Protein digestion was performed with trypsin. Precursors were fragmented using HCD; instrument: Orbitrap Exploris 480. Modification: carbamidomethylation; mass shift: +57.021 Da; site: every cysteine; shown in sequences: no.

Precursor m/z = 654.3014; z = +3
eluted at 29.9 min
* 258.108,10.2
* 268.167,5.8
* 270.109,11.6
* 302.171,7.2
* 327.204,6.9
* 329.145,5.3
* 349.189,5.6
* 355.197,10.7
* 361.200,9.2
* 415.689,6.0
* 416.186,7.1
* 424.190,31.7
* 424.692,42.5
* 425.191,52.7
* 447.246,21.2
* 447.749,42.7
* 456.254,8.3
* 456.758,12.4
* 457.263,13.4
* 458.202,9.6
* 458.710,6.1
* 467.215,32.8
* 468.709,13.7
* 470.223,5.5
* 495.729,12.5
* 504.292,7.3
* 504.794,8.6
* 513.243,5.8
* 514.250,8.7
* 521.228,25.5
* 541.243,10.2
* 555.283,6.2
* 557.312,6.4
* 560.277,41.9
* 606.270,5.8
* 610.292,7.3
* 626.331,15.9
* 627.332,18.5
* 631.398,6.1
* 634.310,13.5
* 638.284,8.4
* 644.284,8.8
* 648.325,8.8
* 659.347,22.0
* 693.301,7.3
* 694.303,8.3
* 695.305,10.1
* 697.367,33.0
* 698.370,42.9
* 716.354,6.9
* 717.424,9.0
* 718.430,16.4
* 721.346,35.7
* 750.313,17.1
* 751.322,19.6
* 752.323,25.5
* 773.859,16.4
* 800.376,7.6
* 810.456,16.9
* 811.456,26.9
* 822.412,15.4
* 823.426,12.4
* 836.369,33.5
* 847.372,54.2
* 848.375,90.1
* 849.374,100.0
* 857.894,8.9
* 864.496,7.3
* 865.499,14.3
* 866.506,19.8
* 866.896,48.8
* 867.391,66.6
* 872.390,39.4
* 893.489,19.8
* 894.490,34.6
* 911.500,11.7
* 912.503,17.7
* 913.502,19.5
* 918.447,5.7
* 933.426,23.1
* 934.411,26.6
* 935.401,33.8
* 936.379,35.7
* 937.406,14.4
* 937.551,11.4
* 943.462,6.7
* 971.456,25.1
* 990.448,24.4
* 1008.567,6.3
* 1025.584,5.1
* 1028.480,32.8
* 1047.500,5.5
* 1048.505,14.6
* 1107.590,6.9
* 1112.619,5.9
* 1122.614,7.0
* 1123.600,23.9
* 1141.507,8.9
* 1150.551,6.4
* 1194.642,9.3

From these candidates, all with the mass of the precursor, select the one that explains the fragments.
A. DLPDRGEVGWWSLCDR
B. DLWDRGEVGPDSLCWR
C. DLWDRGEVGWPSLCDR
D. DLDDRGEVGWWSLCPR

The peptide is DLWDRGEVGPDSLCWR (B).

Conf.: 99%
Explained peaks: 867.39 (y14²⁺ iso1), 866.90 (y14²⁺), 872.39 (b7), 721.35 (y5), 836.37 (y6), 1028.48 (b9), 467.22 (y7²⁺), 521.23 (y3), 971.46 (b8), 990.45 (y8), 933.43 (y7), 773.86 (y13²⁺), 634.31 (y4), 495.73 (y8²⁺), 270.11 (internal GPD), 458.20 (internal DRGE), 361.20 (y2), 857.89 (y14-H2O²⁺), 943.46 (a8)
Likely also present: HVFELALTLSPGSAECAR (3+, m/z 653.33): 513.24 (b4), 606.27 (y5), 626.33 (b5), 693.30 (y6), 697.37 (b6), 810.46 (b7), 847.37 (y8), 911.50 (b8), 934.41 (y9)